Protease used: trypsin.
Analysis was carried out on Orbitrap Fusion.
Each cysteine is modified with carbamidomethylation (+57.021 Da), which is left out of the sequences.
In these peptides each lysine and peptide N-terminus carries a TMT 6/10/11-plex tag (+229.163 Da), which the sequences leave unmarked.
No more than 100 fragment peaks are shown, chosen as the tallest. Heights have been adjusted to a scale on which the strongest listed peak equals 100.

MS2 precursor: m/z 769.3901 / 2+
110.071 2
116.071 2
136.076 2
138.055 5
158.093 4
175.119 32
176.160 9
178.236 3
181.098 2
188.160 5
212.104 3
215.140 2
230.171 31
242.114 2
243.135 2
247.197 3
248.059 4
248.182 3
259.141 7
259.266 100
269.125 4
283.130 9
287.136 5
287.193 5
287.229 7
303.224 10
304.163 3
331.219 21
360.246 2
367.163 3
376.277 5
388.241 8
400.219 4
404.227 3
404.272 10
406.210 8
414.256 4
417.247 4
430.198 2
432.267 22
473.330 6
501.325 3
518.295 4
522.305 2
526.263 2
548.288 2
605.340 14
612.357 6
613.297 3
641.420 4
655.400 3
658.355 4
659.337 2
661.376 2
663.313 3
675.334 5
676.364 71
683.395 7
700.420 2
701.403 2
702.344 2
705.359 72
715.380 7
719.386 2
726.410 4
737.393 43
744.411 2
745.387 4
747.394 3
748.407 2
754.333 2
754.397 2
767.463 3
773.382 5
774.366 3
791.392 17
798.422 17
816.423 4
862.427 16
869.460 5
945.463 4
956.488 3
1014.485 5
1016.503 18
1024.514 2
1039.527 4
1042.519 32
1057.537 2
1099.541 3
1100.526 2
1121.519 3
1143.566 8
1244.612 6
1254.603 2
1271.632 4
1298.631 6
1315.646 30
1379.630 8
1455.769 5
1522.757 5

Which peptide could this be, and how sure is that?
TTPM[Oxidation]AN[Deamidated]ASTIER
Conf.: 0.98

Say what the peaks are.
mz,ion
158.093,y1-NH3
175.119,y1
230.171,whole tag
287.136,y2-NH3
303.224,a1
304.163,y2
331.219,b1
400.219,y3-NH3
404.272,a2
414.256,b2-H2O
417.247,y3
432.267,b2
501.325,a3
518.295,y4
612.357,b4-CH4SO
659.337,y6-NH3
683.395,b5-CH4SO
737.393,precursor-CH4SO++
747.394,b5
773.382,y7-H2O
774.366,y7-NH3
791.392,y7
798.422,b6-CH4SO
862.427,b6
869.460,b7-CH4SO
945.463,y9-CH4SO
956.488,b8-CH4SO
1042.519,y10-CH4SO
1057.537,b9-CH4SO
1143.566,y11-CH4SO

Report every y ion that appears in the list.
y1, y2, y3, y4 and y7.